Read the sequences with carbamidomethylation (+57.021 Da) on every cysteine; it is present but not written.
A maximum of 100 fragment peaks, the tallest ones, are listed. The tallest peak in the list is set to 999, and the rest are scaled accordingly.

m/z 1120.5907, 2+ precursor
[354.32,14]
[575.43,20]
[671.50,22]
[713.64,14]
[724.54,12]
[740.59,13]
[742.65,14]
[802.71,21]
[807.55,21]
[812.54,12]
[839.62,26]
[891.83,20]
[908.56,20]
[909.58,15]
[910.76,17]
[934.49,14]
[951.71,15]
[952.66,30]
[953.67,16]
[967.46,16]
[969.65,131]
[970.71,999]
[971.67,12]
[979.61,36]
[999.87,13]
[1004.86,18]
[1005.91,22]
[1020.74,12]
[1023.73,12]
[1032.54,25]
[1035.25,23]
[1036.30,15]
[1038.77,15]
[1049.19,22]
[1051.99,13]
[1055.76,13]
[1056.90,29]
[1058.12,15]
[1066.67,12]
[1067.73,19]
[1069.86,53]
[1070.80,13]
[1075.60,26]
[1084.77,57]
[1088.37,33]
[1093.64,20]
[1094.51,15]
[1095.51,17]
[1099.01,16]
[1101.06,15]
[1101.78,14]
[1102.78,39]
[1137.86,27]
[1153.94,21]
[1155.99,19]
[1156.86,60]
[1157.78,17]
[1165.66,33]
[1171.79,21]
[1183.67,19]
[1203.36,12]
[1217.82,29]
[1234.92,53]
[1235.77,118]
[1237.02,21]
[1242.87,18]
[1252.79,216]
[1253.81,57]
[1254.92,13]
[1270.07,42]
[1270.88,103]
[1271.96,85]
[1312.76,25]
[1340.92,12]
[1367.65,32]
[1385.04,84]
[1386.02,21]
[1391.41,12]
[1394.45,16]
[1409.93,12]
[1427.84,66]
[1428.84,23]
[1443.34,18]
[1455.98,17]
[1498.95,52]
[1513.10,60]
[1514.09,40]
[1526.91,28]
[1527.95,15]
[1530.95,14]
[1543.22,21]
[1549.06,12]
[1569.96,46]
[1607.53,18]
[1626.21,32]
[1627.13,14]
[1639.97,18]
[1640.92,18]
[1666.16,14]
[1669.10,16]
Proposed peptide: SIEEIVANLDSVPANIQ(+0.98)TAVR
Reliability: 80%
Competing matches: SIEEIVANLDSVPAN(+0.98)IQTAVR - 10%
Observed mass: 2239.167 Da
Ion assignments (best match): 575.43 = y5 | 802.71 = y7 | 839.62 = b8-NH3 | 969.65 = b9 | 970.71 = y9 | 971.67 = y9 M+1 | 1069.86 = y10 | 1070.80 = y10 M+1 | 1084.77 = b10 | 1153.94 = b11-H2O | 1156.86 = y11 | 1157.78 = y11 M+1 | 1171.79 = b11 | 1252.79 = b12-H2O | 1270.88 = b12 | 1385.04 = y13 | 1386.02 = y13 M+1 | 1498.95 = y14 | 1569.96 = y15

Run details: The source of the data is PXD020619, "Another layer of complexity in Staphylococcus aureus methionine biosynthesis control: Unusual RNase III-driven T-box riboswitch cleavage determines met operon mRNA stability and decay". The biological material was derived from Staphylococcus aureus subsp. aureus str. Newman. Glass-bead lysis, TCEP reduction, iodoacetamide alkylation, tryptic in-solution digest, C18 ZipTip desalting; nanoLC (20 cm C18, 180 min acetonitrile gradient) on Orbitrap Elite/Velos Pro, full scan at 60,000 resolution, top-20 CID MS/MS in ion trap. Recorded for this sample: strain: Newman; material: cells; medium: chemically defined medium without methionine; treatment: methionine addition after methionine deprivation; dose: 10 mM methionine; time: 60 min after methionine addition; method: Orbitrap Elite, label-free. The digesting enzyme was trypsin. Which fragmentation method? CID. The fragment scans are low resolution (about ±0.5 m/z).